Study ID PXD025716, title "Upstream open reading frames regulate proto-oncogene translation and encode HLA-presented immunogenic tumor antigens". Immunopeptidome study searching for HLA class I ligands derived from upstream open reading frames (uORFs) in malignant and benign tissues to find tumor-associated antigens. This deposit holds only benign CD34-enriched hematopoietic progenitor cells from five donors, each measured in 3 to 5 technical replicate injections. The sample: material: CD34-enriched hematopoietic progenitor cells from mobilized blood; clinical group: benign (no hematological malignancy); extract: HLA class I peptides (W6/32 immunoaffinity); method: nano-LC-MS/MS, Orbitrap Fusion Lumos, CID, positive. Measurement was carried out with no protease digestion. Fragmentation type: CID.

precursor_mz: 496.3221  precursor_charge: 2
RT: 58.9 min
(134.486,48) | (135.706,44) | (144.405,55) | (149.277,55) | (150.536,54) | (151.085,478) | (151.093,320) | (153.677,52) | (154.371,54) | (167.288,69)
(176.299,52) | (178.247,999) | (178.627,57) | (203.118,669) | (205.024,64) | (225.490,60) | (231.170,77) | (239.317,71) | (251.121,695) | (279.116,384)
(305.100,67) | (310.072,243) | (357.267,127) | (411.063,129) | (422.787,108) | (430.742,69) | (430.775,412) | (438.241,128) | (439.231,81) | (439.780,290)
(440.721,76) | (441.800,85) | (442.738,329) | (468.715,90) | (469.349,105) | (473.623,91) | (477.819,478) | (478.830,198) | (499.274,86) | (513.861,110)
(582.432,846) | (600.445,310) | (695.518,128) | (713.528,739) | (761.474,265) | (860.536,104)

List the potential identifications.
FMLKKIVL
Confidence in the match: very high, 99%

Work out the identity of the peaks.
y(2) at 231.17, a(2) at 251.12, b(2) at 279.12, y(6)²⁺ at 357.27, y(7)²⁺ at 422.79, b(7)²⁺ at 430.78, internal KKIV at 469.35, y(5) at 600.45, y(6) at 713.53, b(6) at 761.47, b(7) at 860.54

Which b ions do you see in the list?
b2, b6 and b7.